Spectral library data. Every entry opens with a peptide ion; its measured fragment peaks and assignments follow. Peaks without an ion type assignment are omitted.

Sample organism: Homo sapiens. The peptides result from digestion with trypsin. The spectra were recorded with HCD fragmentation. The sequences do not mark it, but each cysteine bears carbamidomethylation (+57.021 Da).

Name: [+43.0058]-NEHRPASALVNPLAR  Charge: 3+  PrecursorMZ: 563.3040
214.1179 = 673 int. VN, 228.6497 = 1845 y4++, 246.1565 = 835 y2+, 359.2375 = 794 y3+,
374.6774 = 693 b6++, 409.6806 = 892 b7-NH3++, 418.1924 = 1306 b7++, 439.2656 = 835 y4-NH3+,
444.7073 = 1629 b8-H2O++, 445.1998 = 2334 b8-NH3++, 453.7109 = 6139 b8++, 456.2914 = 9708 y4+,
501.7401 = 1285 b9-NH3++, 510.2528 = 4312 b9++, 553.3086 = 1060 y5-NH3+, 557.6282 = 823 precursor-NH3+++,
559.7879 = 867 b10++, 570.3344 = 10000 y5+, 580.2560 = 800 b4+, 616.8085 = 974 b11++,
632.8760 = 1566 y12++, 669.4024 = 6509 y6+, 701.4060 = 4041 y13++, 765.9262 = 1727 y14++,
782.4864 = 1829 y7+, 853.5303 = 806 y8+, 889.3865 = 1490 b8-NH3+, 940.5560 = 690 y9+,
1002.4709 = 1539 b9-NH3+, 1108.6455 = 847 y11+, 1118.5635 = 635 b10+
Estimated probability: 99%